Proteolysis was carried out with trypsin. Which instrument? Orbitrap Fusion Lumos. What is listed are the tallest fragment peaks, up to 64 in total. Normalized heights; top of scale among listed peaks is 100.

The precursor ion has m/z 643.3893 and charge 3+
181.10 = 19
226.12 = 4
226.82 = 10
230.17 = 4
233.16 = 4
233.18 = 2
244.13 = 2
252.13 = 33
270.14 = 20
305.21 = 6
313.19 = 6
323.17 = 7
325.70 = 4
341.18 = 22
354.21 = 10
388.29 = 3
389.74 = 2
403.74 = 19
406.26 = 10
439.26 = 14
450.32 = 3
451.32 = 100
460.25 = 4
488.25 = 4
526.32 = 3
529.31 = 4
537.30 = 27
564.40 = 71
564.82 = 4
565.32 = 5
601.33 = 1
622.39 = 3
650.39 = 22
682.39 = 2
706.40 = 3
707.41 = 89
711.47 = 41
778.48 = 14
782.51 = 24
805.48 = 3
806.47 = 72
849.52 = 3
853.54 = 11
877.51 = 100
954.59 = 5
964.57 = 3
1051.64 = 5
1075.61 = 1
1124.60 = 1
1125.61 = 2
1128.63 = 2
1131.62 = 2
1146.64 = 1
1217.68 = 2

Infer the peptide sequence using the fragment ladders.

The uncharged mass of the precursor at m/z 643.3893 (3+) is 1927.146 Da.

y series | from C-terminus | start H2O + H+ (19.018):
y1 451.32: +432.30 = K(+304.21)
y2 564.40: +113.08 = L/I
y3 711.47: +147.07 = F
y4 782.51: +71.04 = A
y5 853.54: +71.03 = A
y6 954.59: +101.05 = T
y7 1051.64: +97.05 = P
The last y ion falls 876.51 short of MH+, which corresponds to a gap, left open

Series: b; read from: N-terminus; start: a proton (1.007):
b1 406.26: +405.25 = T with the terminal +304.21
b2 537.30: +131.04 = M
b3 650.39: +113.09 = L/I
b4 707.41: +57.02 = G
b5 806.47: +99.06 = V
b6 877.51: +71.04 = A
b8 1075.61: +198.10 = possibly P + T
b9 1146.64: +71.03 = A
b10 1217.68: +71.04 = A
(MH+ - H2O) less the final b ion: 692.46 = a gap, left open

The matched peptide is [+304.2071]-TMIGVAPTAAFIK[+304.2071], calculated mass 1927.146 Da. Note that the steps do not separate L from I.

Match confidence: 99%
Interpreted peaks: 226.12 (TAA-H2O internal); 244.13 (TAA internal); 252.13 (APT-H2O internal); 270.14 (APT internal); 305.21 (intact tag); 341.18 (APTA internal); 406.26 (b1); 451.32 (y1); 488.25 (PTAAF internal); 526.32 (y7^2); 537.30 (b2); 564.40 (y2); 601.33 (PTAAFI internal); 622.39 (a3); 650.39 (b3); 707.41 (b4); 711.47 (y3); 778.48 (a5); 782.51 (y4); 806.47 (b5); 849.52 (a6); 853.54 (y5); 877.51 (b6); 954.59 (y6); 964.57 (prec^2); 1051.64 (y7); 1075.61 (b8); 1128.63 (b9-H2O); 1146.64 (b9); 1217.68 (b10)